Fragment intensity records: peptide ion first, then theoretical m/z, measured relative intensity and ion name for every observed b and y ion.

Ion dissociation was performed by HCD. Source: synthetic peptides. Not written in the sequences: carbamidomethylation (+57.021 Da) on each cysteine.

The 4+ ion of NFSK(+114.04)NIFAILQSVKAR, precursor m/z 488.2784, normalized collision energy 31
175.119 Th, 40 <y1>
246.156 Th, 40 <y2>
262.119 Th, 150 <b2>
280.679 Th, 20 <y5++>
296.148 Th, 20 <b4++>
305.531 Th, 20 <y8+++>
344.709 Th, 100 <y6++>
349.151 Th, 20 <b3>
353.169 Th, 20 <b5++>
374.251 Th, 80 <y3>
378.233 Th, 50 <y10+++>
401.251 Th, 480 <y7++>
409.711 Th, 20 <b6++>
457.793 Th, 529 <y8++>
473.319 Th, 70 <y4>
493.311 Th, 999 <y9++>
534.654 Th, 40 <y13+++>
560.352 Th, 420 <y5>
563.665 Th, 170 <y14+++>
566.846 Th, 859 <y10++>
591.289 Th, 30 <b4>
612.688 Th, 30 <y15+++>
623.388 Th, 70 <y11++>
680.409 Th, 120 <y12++>
688.410 Th, 480 <y6>
705.331 Th, 110 <b5>
801.494 Th, 410 <y7>
818.416 Th, 110 <b6>
888.494 Th, 20 <b15++>
914.578 Th, 80 <y8>
985.615 Th, 30 <y9>
1132.684 Th, 20 <y10>

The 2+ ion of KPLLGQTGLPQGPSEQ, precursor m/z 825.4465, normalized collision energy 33
147.076 Th, 280 <y1>
226.155 Th, 60 <b2>
276.119 Th, 80 <y2>
339.239 Th, 100 <b3>
363.151 Th, 50 <y3>
452.323 Th, 140 <b4>
460.204 Th, 390 <y4>
503.308 Th, 10 <b10++>
517.225 Th, 519 <y5>
567.338 Th, 10 <b11++>
595.848 Th, 30 <b12++>
637.403 Th, 90 <b6>
645.284 Th, 50 <y6>
738.451 Th, 80 <b7>
742.337 Th, 709 <y7>
795.472 Th, 150 <b8>
855.421 Th, 20 <y8>
908.556 Th, 999 <b9>
1005.609 Th, 40 <b10>
1133.668 Th, 200 <b11>
1190.689 Th, 140 <b12>
1374.774 Th, 10 <b14>

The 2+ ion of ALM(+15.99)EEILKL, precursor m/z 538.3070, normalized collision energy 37
132.102 Th, 130 <y1>
185.128 Th, 420 <b2>
260.197 Th, 999 <y2>
332.164 Th, 210 <b3>
373.281 Th, 290 <y3>
446.246 Th, 40 <y7++>
461.206 Th, 80 <b4>
486.365 Th, 130 <y4>
502.788 Th, 20 <y8++>
590.249 Th, 180 <b5>
615.408 Th, 120 <y5>
703.333 Th, 40 <b6>
744.450 Th, 190 <y6>
891.486 Th, 240 <y7>

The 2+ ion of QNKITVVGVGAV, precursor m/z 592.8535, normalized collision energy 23
118.086 Th, 320 <y1>
189.123 Th, 280 <y2>
246.145 Th, 589 <y3>
345.213 Th, 150 <y4>
402.235 Th, 639 <y5>
420.751 Th, 320 <b8++>
470.285 Th, 270 <b9++>
484.288 Th, 150 <b4>
498.795 Th, 999 <b10++>
501.303 Th, 360 <y6>
534.314 Th, 729 <b11++>
585.336 Th, 90 <b5>
600.372 Th, 100 <y7>
684.404 Th, 220 <b6>
701.419 Th, 50 <y8>
783.472 Th, 529 <b7>
814.503 Th, 50 <y9>
840.494 Th, 370 <b8>
939.562 Th, 709 <b9>
942.598 Th, 90 <y10>
996.584 Th, 240 <b10>
1067.621 Th, 130 <b11>

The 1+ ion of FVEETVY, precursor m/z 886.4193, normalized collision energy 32
182.081 Th, 80 <y1>
247.144 Th, 999 <b2>
281.150 Th, 120 <y2>
376.187 Th, 629 <b3>
382.197 Th, 20 <y3>
505.229 Th, 280 <b4>
606.277 Th, 200 <b5>
705.345 Th, 30 <b6>

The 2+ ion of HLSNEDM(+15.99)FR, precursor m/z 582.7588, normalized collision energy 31
175.119 Th, 60 <y1>
251.150 Th, 999 <b2>
322.187 Th, 20 <y2>
338.182 Th, 40 <b3>
452.225 Th, 20 <b4>
469.223 Th, 100 <y3>
581.268 Th, 20 <b5>
584.250 Th, 50 <y4>
696.295 Th, 60 <b6>
713.292 Th, 30 <y5>
827.335 Th, 80 <y6>
843.330 Th, 20 <b7>
914.367 Th, 789 <y7>
1027.451 Th, 260 <y8>

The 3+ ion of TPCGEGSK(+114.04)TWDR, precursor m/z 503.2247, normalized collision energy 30
175.119 Th, 200 <y1>
199.108 Th, 120 <b2>
289.140 Th, 40 <y4++>
290.146 Th, 160 <y2>
359.138 Th, 20 <b3>
410.209 Th, 120 <y5++>
416.160 Th, 30 <b4>
453.725 Th, 50 <y6++>
466.201 Th, 40 <b8++>
476.225 Th, 609 <y3>
482.236 Th, 40 <y7++>
516.724 Th, 20 <b9++>
545.202 Th, 70 <b5>
546.757 Th, 30 <y8++>
575.268 Th, 40 <y9++>
577.273 Th, 999 <y4>
602.224 Th, 50 <b6>
655.283 Th, 120 <y10++>
689.256 Th, 70 <b7>
703.810 Th, 210 <y11++>
819.411 Th, 40 <y5>
906.443 Th, 40 <y6>
931.394 Th, 20 <b8>
963.464 Th, 60 <y7>
1092.507 Th, 20 <y8>
1149.528 Th, 30 <y9>

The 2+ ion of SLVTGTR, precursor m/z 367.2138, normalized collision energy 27
175.119 Th, 40 <y1>
201.123 Th, 420 <b2>
267.156 Th, 20 <y5++>
300.192 Th, 30 <b3>
333.188 Th, 140 <y3>
434.236 Th, 659 <y4>
533.304 Th, 999 <y5>